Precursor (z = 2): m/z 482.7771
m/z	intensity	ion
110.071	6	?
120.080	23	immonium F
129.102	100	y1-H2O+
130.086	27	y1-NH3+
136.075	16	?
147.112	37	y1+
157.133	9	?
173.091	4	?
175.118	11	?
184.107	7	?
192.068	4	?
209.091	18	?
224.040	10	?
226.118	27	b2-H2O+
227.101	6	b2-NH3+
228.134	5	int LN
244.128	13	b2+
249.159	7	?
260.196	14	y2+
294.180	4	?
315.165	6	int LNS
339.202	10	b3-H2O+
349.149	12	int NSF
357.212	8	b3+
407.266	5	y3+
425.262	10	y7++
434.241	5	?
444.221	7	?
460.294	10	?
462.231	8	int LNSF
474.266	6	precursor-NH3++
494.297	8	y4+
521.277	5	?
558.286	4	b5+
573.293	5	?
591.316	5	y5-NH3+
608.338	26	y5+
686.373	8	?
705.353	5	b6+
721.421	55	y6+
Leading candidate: DKLNSFIK - 99%
Elemental formula: C44H73N11O13 | Precursor mass error: +0.7 ppm | Bonds covered: 7 of 7 | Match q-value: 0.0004 | Measured neutral mass: 963.540 Da | Order not shown by the fragments: none

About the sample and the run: The protease here was trypsin. The instrument used was Q Exactive HF.